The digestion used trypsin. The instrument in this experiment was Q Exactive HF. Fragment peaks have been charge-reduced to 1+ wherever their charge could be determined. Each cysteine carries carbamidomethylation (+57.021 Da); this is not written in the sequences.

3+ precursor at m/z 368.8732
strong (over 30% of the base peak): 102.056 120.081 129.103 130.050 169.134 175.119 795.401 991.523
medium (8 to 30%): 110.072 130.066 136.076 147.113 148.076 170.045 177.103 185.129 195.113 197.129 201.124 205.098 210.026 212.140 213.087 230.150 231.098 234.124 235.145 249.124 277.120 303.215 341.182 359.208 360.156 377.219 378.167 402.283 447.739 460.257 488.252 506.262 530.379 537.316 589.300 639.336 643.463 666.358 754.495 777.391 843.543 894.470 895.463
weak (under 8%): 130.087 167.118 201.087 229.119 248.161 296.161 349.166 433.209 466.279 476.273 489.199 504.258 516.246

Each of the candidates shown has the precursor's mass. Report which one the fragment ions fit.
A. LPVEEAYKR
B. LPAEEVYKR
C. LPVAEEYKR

A = LPVEEAYKR. Ion types: b and y; matched: 10 for A, 7 for B and 8 for C.

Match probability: 99%
Interpreted peaks: 175.119 -> y1, 303.215 -> y2, 466.279 -> y3, 537.316 -> y4, 666.358 -> y5, 795.401 -> y6, 894.470 -> y7, 447.739 -> y7(2+), 991.523 -> y8, 639.336 -> b6, 777.391 -> y6-18, 102.056 -> E immonium, 136.076 -> Y immonium